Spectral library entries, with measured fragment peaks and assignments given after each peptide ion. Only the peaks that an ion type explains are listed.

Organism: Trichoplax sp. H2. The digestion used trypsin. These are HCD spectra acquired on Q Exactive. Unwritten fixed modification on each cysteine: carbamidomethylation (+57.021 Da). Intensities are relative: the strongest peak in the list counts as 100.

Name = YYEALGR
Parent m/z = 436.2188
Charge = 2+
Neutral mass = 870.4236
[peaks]
84.045 15 = immonium E-H2O
86.097 100 = immonium L/I
102.055 8 = immonium E
112.088 2 = immonium R-NH3
136.076 100 = immonium Y
158.092 3 = y(1)-NH3
175.119 22 = y(1)
232.140 3 = y(2)
299.138 32 = a(2)
314.171 7 = int. EAL
327.134 2 = b(2)
345.224 4 = y(3)
416.260 16 = y(4)
527.292 3 = y(5)-H2O
545.306 23 = y(5)
How sure: highly likely, 95%

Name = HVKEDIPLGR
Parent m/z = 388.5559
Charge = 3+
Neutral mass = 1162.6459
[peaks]
70.066 18 = immonium P
72.081 9 = immonium V
84.045 2 = immonium E-H2O
84.081 7 = immonium K-NH3
86.097 100 = immonium L/I
88.040 1 = immonium D
110.071 14 = immonium H
175.119 18 = y(1)
209.139 4 = a(2)
221.642 16 = y(4)^2
232.140 5 = y(2)
237.134 6 = b(2)
305.152 8 = b(5)^2
345.223 9 = y(3)
442.276 23 = y(4)
How sure: almost certain, 99%